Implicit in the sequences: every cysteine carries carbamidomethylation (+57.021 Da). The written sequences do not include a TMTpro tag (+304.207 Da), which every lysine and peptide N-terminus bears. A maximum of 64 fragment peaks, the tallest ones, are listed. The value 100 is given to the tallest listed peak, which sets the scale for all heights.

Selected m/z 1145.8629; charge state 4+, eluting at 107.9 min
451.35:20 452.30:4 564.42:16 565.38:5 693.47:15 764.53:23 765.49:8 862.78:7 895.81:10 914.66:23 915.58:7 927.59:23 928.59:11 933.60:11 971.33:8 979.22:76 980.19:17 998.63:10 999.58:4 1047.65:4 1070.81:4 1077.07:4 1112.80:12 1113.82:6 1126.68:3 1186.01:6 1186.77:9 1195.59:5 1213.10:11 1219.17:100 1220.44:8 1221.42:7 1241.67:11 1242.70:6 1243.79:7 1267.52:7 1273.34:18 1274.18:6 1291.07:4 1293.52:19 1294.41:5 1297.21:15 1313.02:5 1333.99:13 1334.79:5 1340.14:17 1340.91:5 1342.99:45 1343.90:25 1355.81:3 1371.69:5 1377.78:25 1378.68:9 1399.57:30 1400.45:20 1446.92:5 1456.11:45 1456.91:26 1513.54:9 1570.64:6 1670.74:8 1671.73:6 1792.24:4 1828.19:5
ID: LAAAQADM[Oxidation]ESSKEPGLFDVVIINDSLDQAYAELK, 99%
Modified residues: oxidation on M8
Elemental formula: C184[13C]21H330N42[15N]6O66S
Monoisotopic mass: 4579.4189 Da
Error: +0.8 ppm
Share of listed intensity explained: 51%
Measured neutral mass: 4579.422 Da
Peak annotations: 979.22: b13++, 1342.99: b20++, 1456.11: b22++, 1399.57: b21++, 914.66: b12++, 927.59: y5, 764.53: y4, 451.35: y1, 1293.52: b19++, 564.42: y2, 693.47: y3, 1333.99: b20-H2O++, 1112.80: b16++, 928.59: y5 isotope, 1241.67: y8, 998.63: y6, 765.49: y4 isotope, 1243.79: b18++, 1570.64: b24++, 1242.70: y8 isotope, 1186.01: b17++, 565.38: y2 isotope, 1446.92: b22-H2O++, 1313.02: y21++, 999.58: y6 isotope, 452.30: y1 isotope, 1792.24: b28++, 1126.68: y7

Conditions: Sample source (organism): Homo sapiens. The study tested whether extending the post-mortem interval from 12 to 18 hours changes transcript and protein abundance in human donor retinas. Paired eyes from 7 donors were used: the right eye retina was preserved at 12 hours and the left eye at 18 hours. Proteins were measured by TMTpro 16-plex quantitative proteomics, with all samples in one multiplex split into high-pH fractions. Digested with trypsin. Instrument used: Orbitrap Eclipse. Fragmentation used: CID. Fragment tolerance: 0.5 m/z.